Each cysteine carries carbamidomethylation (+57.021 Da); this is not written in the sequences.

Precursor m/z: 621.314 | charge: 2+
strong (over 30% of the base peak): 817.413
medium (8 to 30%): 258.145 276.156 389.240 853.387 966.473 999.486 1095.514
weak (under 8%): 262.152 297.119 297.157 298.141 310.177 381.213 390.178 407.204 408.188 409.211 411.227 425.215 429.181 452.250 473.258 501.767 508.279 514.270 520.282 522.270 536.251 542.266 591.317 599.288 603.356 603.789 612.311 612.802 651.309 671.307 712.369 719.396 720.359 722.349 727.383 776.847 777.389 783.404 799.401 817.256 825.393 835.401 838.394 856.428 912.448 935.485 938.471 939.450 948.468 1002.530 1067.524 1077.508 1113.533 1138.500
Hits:
1. [-17.0265]-QQGKPEAMLEK: almost certain
Mods: cyclisation to pyroglutamate on the N-terminus
Chemical formula: C53H88N14O18S
Share of listed intensity explained: 82%
Cleavages seen: 9 of 10
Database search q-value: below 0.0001
Source protein: Elongation factor Ts (tsf, Q1D1I0)
Location: 132-142
Stretches of unproven order: Q1-Q2
Fragment matches: 258.145 y2-H2O+, 276.156 y2+, 297.119 b3+, 298.141 int(PEA), 389.240 y3+, 407.204 b4-H2O+, 408.188 b4-NH3+, 409.211 y7++, 425.215 b4+, 429.181 int(PEAM), 473.258 y8++, 501.767 y9++, 520.282 y4+, 522.270 b5+, 542.266 int(PEAML), 591.317 y5+, 612.311 p-H2O++, 612.802 p-NH3++, 651.309 b6+, 671.307 int(PEAMLE), 720.359 y6+, 722.349 b7+, 799.401 y7-H2O+, 817.413 y7+, 825.393 a8+, 853.387 b8+, 938.471 a9+, 948.468 b9-H2O+, 966.473 b9+, 1002.530 y9+, 1067.524 a10+, 1077.508 b10-H2O+, 1095.514 b10+
Probable second peptide in the scan: NESEALM[+15.9949]AAYK, 2+, precursor 621.79. Ions: 310.177 y2+, 381.213 y3+, 452.250 y4+, 599.288 y5+, 712.369 y6+, 783.404 y7+, 912.448 y8+, 999.486 y9+

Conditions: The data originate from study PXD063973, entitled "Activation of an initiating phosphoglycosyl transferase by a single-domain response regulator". Biological source: Myxococcus xanthus DK 1622. Conditions of this sample: strain: DK1622 background; material: cells. The protease here was trypsin. Instrument: Orbitrap Exploris 480 (fragmentation by HCD).